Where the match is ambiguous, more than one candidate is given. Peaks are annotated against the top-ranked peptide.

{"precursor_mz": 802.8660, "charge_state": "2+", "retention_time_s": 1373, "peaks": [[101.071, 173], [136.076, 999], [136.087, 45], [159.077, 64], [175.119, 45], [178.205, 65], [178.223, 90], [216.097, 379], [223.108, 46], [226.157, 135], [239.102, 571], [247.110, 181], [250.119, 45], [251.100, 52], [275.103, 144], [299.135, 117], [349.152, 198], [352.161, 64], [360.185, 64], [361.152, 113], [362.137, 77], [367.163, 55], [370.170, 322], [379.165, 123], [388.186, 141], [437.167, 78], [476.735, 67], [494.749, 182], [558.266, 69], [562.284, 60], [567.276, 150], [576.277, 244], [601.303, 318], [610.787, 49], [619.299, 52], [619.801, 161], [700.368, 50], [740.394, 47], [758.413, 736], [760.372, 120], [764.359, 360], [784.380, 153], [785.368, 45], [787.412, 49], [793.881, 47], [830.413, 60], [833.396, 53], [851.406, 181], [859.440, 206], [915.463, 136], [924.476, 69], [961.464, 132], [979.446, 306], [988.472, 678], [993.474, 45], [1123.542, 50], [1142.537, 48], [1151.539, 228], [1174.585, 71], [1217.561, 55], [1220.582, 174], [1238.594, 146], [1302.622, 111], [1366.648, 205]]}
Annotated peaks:
239.10	y_2
367.16	y_3
1217.56	y_10
159.08	b_2
388.19	b_5
760.37	b_8
859.44	b_9
988.47	b_10
494.75	b_10^2
1151.54	b_11
576.28	b_11^2
1238.59	b_12
619.80	b_12^2
1366.65	b_13
349.15	y_3-18
437.17	y_4-17
299.14	b_4-18
370.17	b_5-18
924.48	b_10-64
567.28	b_11-18^2
1174.59	b_12-64
1220.58	b_12-18
610.79	b_12-18^2
360.19	a_5
1123.54	a_11
793.88	p-18^2
216.10	internal-SQ
223.11	internal-YS-28
226.16	internal-PK
247.11	internal-M[Oxidation]V
251.10	internal-YS
361.15	internal-YSQ-18
379.17	internal-YSQ
601.30	internal-PKM[Oxidation]VE
101.07	immonium Q
136.08	immonium Y
Assignment: GTTGAPKM[Oxidation]VEYSQYG, probability 99%
Modifications: oxidation on M8; Theoretical neutral mass: 1603.7188 Da; Mass error: -0.9 ppm; Cleavages seen: 8 of 14; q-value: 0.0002; Precursor neutral mass: 1603.717 Da; Specificity: one end was not made by the enzyme

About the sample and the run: Sample conditions: run type: standard; material: synthetic tryptic peptide pool. Acquired on Orbitrap Fusion ETD with HCD. Source: synthetic peptides.